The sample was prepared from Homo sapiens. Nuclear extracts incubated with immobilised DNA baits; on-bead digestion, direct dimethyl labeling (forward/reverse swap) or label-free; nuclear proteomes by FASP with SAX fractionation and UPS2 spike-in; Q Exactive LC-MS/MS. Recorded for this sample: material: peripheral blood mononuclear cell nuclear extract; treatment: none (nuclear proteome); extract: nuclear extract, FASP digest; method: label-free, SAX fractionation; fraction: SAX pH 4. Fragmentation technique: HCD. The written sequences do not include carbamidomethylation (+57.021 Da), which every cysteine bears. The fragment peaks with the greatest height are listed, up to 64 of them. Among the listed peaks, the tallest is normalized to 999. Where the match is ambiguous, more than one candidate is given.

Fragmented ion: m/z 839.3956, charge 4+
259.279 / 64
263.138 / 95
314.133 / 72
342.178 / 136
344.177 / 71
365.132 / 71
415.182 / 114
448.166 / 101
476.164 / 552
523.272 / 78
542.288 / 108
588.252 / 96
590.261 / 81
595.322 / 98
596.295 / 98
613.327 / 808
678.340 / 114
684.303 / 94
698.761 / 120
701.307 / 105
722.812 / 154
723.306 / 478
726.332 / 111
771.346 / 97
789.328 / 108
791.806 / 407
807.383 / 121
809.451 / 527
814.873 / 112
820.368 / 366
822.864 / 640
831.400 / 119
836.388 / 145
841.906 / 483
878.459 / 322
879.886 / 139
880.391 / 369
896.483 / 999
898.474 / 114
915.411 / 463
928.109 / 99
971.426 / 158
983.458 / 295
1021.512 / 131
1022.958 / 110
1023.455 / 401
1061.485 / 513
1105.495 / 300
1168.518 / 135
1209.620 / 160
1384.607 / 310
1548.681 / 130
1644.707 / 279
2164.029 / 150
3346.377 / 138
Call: KADVQAPVSPSETSQANPYSEGQFLDEHHSV
Reliability: high
Could also be: none found
Chemical formula: C144H216N40O53; Protein match: Telomere-associated protein RIF1 (RIF1, Q5UIP0); Organism: Homo sapiens; Precursor neutral mass: 3353.553 Da
Fragment ions: 263.138 (b5-NH3++); 314.133 (int PSE); 342.178 (y3); 415.182 (int PSET); 542.288 (b5); 590.261 (y5-H2O); 595.322 (b6-H2O); 596.295 (b6-NH3); 613.327 (b6); 684.303 (y12-NH3++); 723.306 (y6); 809.451 (b8); 820.368 (y22+++); 822.864 (y14++); 836.388 (y7); 878.459 (b9-H2O); 879.886 (y15++); 896.483 (b9); 915.411 (y16++); 983.458 (y8); 1022.958 (y18++); 1168.518 (y10); 1209.620 (b12); 1384.607 (y12); 1644.707 (y14)